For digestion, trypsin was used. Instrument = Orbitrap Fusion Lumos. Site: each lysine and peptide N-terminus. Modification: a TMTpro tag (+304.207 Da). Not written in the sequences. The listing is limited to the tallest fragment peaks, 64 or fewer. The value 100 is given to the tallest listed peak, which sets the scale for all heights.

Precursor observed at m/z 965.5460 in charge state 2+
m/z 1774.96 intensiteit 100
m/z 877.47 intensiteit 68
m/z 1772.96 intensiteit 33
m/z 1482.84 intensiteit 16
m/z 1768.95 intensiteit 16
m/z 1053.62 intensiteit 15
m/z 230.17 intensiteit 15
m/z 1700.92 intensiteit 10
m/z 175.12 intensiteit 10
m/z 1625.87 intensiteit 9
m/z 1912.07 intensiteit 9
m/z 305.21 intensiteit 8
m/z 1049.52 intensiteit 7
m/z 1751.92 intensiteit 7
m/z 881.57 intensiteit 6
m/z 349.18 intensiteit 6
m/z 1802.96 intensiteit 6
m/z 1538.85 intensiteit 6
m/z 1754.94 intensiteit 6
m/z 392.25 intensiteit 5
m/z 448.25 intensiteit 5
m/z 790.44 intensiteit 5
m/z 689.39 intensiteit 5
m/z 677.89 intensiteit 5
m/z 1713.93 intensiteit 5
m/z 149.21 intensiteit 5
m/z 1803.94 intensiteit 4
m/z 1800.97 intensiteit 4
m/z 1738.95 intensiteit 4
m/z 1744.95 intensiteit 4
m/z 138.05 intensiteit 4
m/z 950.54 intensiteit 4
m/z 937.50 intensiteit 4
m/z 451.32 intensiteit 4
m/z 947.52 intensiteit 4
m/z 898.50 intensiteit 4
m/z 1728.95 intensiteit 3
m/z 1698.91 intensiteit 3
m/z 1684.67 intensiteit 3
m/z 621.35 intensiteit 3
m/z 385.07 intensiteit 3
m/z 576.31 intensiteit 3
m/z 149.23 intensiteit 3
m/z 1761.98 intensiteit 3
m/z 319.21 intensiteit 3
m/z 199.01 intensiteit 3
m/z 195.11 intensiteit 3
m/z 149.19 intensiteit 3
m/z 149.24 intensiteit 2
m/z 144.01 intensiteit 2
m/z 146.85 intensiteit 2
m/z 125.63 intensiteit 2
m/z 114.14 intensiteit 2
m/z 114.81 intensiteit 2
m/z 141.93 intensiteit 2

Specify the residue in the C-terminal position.
Arginine [R].

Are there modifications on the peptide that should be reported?
The answer is no.

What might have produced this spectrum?
SGKGDSTLQVSSR (prob. 0.99)

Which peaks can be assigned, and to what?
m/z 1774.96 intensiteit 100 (?)
m/z 877.47 intensiteit 68 (y8)
m/z 1772.96 intensiteit 33 (?)
m/z 1482.84 intensiteit 16 (b9)
m/z 1768.95 intensiteit 16 (?)
m/z 1053.62 intensiteit 15 (b5)
m/z 230.17 intensiteit 15 (?)
m/z 1700.92 intensiteit 10 (?)
m/z 175.12 intensiteit 10 (y1)
m/z 1625.87 intensiteit 9 (?)
m/z 1912.07 intensiteit 9 (?)
m/z 305.21 intensiteit 8 (tag ion)
m/z 1049.52 intensiteit 7 (y10)
m/z 1751.92 intensiteit 7 (?)
m/z 881.57 intensiteit 6 (b3)
m/z 349.18 intensiteit 6 (y3)
m/z 1802.96 intensiteit 6 (?)
m/z 1538.85 intensiteit 6 (y12)
m/z 1754.94 intensiteit 6 (?)
m/z 392.25 intensiteit 5 (b1)
m/z 448.25 intensiteit 5 (y4)
m/z 790.44 intensiteit 5 (y7)
m/z 689.39 intensiteit 5 (y6)
m/z 677.89 intensiteit 5 (b8^2)
m/z 1713.93 intensiteit 5 (?)
m/z 149.21 intensiteit 5 (?)
m/z 1803.94 intensiteit 4 (?)
m/z 1800.97 intensiteit 4 (?)
m/z 1738.95 intensiteit 4 (b12-NH3)
m/z 1744.95 intensiteit 4 (?)
m/z 138.05 intensiteit 4 (?)
m/z 950.54 intensiteit 4 (?)
m/z 937.50 intensiteit 4 (?)
m/z 451.32 intensiteit 4 (?)
m/z 947.52 intensiteit 4 (?)
m/z 898.50 intensiteit 4 (?)
m/z 1728.95 intensiteit 3 (?)
m/z 1698.91 intensiteit 3 (?)
m/z 1684.67 intensiteit 3 (?)
m/z 621.35 intensiteit 3 (b7^2)
m/z 385.07 intensiteit 3 (?)
m/z 576.31 intensiteit 3 (y5)
m/z 149.23 intensiteit 3 (?)
m/z 1761.98 intensiteit 3 (?)
m/z 319.21 intensiteit 3 (?)
m/z 199.01 intensiteit 3 (?)
m/z 195.11 intensiteit 3 (?)
m/z 149.19 intensiteit 3 (?)
m/z 149.24 intensiteit 2 (?)
m/z 144.01 intensiteit 2 (?)
m/z 146.85 intensiteit 2 (?)
m/z 125.63 intensiteit 2 (?)
m/z 114.14 intensiteit 2 (?)
m/z 114.81 intensiteit 2 (?)
m/z 141.93 intensiteit 2 (?)

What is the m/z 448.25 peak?
m/z 448.25: y4, the last 4 residues (VSSR), charge 1+.